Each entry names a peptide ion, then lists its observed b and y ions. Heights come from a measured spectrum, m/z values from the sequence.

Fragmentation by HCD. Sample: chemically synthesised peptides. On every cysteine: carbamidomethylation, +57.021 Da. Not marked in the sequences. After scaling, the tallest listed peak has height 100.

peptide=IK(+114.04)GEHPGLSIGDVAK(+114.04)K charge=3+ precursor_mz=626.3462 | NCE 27
MZ=147.113|INT=13 "y1"
MZ=340.180|INT=5 "b5++"
MZ=356.229|INT=9 "b2"
MZ=389.251|INT=18 "y2"
MZ=417.217|INT=30 "b7++"
MZ=422.748|INT=3 "y7++"
MZ=460.288|INT=21 "y3"
MZ=473.759|INT=35 "b8++"
MZ=517.275|INT=38 "b9++"
MZ=542.293|INT=4 "b4"
MZ=551.317|INT=4 "y10++"
MZ=559.356|INT=18 "y4"
MZ=573.817|INT=21 "b10++"
MZ=599.843|INT=100 "y11++"
MZ=602.328|INT=13 "b11++"
MZ=659.841|INT=20 "b12++"
MZ=668.373|INT=5 "y12++"
MZ=674.383|INT=19 "y5"
MZ=679.352|INT=78 "b5"
MZ=709.375|INT=12 "b13++"
MZ=731.405|INT=88 "y6"
MZ=744.894|INT=12 "b14++"
MZ=761.405|INT=76 "y14++"
MZ=833.426|INT=9 "b7"
MZ=844.489|INT=22 "y7"
MZ=882.474|INT=51 "y15++"
MZ=931.521|INT=41 "y8"
MZ=946.510|INT=5 "b8"
MZ=1033.542|INT=12 "b9"
MZ=1044.605|INT=7 "y9"
MZ=1101.626|INT=5 "y10"
MZ=1198.679|INT=10 "y11"

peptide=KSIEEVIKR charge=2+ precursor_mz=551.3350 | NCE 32
MZ=175.119|INT=36 "y1"
MZ=216.134|INT=9 "b2"
MZ=303.214|INT=5 "y2"
MZ=329.218|INT=6 "b3"
MZ=416.298|INT=9 "y3"
MZ=443.771|INT=5 "y7++"
MZ=487.287|INT=11 "y8++"
MZ=515.366|INT=12 "y4"
MZ=644.409|INT=28 "y5"
MZ=686.372|INT=5 "b6"
MZ=773.452|INT=42 "y6"
MZ=886.536|INT=48 "y7"
MZ=973.568|INT=100 "y8"

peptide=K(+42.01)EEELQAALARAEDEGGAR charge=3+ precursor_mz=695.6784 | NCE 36
MZ=175.119|INT=18 "y1"
MZ=300.155|INT=33 "b2"
MZ=360.199|INT=26 "y4"
MZ=429.198|INT=19 "b3"
MZ=471.232|INT=5 "b8++"
MZ=480.728|INT=2 "y9++"
MZ=489.242|INT=68 "y5"
MZ=516.247|INT=7 "y10++"
MZ=558.241|INT=7 "b4"
MZ=572.789|INT=7 "y11++"
MZ=604.269|INT=10 "y6"
MZ=608.307|INT=12 "y12++"
MZ=643.826|INT=34 "y13++"
MZ=707.855|INT=42 "y14++"
MZ=733.311|INT=5 "y7"
MZ=764.397|INT=51 "y15++"
MZ=804.348|INT=15 "y8"
MZ=828.919|INT=43 "y16++"
MZ=893.440|INT=100 "y17++"
MZ=957.961|INT=51 "y18++"

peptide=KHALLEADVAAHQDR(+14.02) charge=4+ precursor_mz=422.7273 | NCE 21
MZ=189.135|INT=3 "y1"
MZ=225.645|INT=6 "b4++"
MZ=266.161|INT=2 "b2"
MZ=282.187|INT=17 "b5++"
MZ=285.143|INT=6 "y4++"
MZ=304.162|INT=2 "y2"
MZ=309.154|INT=1 "y8+++"
MZ=320.662|INT=6 "y5++"
MZ=332.833|INT=8 "y9+++"
MZ=337.198|INT=4 "b3"
MZ=346.708|INT=24 "b6++"
MZ=356.180|INT=32 "y6++"
MZ=375.848|INT=2 "y10+++"
MZ=382.227|INT=11 "b7++"
MZ=405.714|INT=29 "y7++"
MZ=413.542|INT=10 "y11+++"
MZ=419.563|INT=3 "b12+++"
MZ=432.220|INT=7 "y3"
MZ=439.740|INT=7 "b8++"
MZ=450.282|INT=19 "b4"
MZ=463.228|INT=51 "y8++"
MZ=489.274|INT=2 "b9++"
MZ=498.746|INT=100 "y9++"
MZ=520.602|INT=3 "y14+++"
MZ=524.793|INT=2 "b10++"
MZ=563.268|INT=63 "y10++"
MZ=563.366|INT=11 "b5"
MZ=569.279|INT=7 "y4"
MZ=619.810|INT=11 "y11++"
MZ=640.316|INT=7 "y5"
MZ=692.409|INT=6 "b6"
MZ=711.353|INT=6 "y6"
MZ=763.446|INT=1 "b7"
MZ=878.473|INT=2 "b8"

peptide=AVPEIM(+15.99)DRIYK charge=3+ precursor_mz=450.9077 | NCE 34
MZ=147.113|INT=60 "y1"
MZ=171.113|INT=71 "b2"
MZ=290.184|INT=7 "y4++"
MZ=310.176|INT=38 "y2"
MZ=421.215|INT=13 "y6++"
MZ=423.260|INT=4 "y3"
MZ=477.758|INT=49 "y7++"
MZ=542.279|INT=50 "y8++"
MZ=579.361|INT=33 "y4"
MZ=590.805|INT=100 "y9++"
MZ=694.388|INT=28 "y5"
MZ=841.424|INT=39 "y6"
MZ=954.508|INT=39 "y7"
MZ=1083.550|INT=23 "y8"

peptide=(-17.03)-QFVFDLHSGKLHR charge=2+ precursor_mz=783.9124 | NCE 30
MZ=175.119|INT=47 "y1"
MZ=312.178|INT=27 "y2"
MZ=358.176|INT=51 "b3"
MZ=417.738|INT=37 "y7++"
MZ=425.262|INT=22 "y3"
MZ=474.280|INT=70 "y8++"
MZ=505.245|INT=14 "b4"
MZ=531.794|INT=25 "y9++"
MZ=553.357|INT=8 "y4"
MZ=605.328|INT=42 "y10++"
MZ=610.378|INT=39 "y5"
MZ=620.271|INT=33 "b5"
MZ=654.862|INT=13 "y11++"
MZ=696.857|INT=4 "b12++"
MZ=697.410|INT=100 "y6"
MZ=733.356|INT=5 "b6"
MZ=834.469|INT=89 "y7"
MZ=870.414|INT=22 "b7"
MZ=947.553|INT=25 "y8"
MZ=957.446|INT=9 "b8"
MZ=1014.468|INT=3 "b9"
MZ=1062.580|INT=27 "y9"
MZ=1142.563|INT=9 "b10"
MZ=1209.649|INT=15 "y10"
MZ=1255.647|INT=4 "b11"
MZ=1392.706|INT=9 "b12"